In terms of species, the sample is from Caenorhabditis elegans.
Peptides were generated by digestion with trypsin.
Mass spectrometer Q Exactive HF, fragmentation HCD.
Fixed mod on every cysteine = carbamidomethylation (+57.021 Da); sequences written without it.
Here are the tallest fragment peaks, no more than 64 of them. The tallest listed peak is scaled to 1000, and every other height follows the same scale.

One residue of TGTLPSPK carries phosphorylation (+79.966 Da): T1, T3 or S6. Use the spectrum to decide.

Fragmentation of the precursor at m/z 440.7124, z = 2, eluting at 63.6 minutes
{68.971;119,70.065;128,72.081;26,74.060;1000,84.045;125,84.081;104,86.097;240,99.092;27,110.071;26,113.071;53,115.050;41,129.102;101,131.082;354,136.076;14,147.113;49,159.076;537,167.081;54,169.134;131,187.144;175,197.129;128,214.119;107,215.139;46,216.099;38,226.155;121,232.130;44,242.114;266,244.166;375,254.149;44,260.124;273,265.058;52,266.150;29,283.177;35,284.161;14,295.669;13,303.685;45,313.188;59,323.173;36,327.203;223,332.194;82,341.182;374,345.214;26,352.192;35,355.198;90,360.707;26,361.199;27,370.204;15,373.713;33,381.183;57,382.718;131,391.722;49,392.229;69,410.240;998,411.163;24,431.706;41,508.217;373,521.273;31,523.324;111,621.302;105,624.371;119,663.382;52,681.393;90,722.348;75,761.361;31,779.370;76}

S6 bears the modification, and the peptide is TGTLPS[Phospho]PK. The modification must be on S6, not on T3, to fit b3 at 260.124, y4 at 508.217 and y5 at 621.302. b2 at 159.076, b3 at 260.124 and y4 at 508.217: consistent with S6, not with T1.

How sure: secure
Labelled peaks: 70.065 (P immonium); 74.060 (a1); 84.081 (K-NH3 immonium); 86.097 (L/I immonium); 129.102 (y1-H2O); 131.082 (a2); 147.113 (y1); 159.076 (b2); 187.144 (internal TL-CO); 197.129 (internal TL-H2O); 215.139 (internal TL); 226.155 (y2-H2O); 232.130 (a3); 242.114 (b3-H2O); 244.166 (y2); 260.124 (b3); 265.058 (internal PS[Phospho]); 313.188 (y3-H3PO4); 355.198 (b4-H2O); 381.183 (y7-H2O²⁺); 391.722 (p-H3PO4²⁺); 410.240 (y4-H3PO4); 411.163 (y3); 431.706 (p-H2O²⁺); 508.217 (y4); 523.324 (y5-H3PO4); 621.302 (y5); 624.371 (y6-H3PO4); 681.393 (y7-H3PO4); 722.348 (y6); 761.361 (y7-H2O); 779.370 (y7)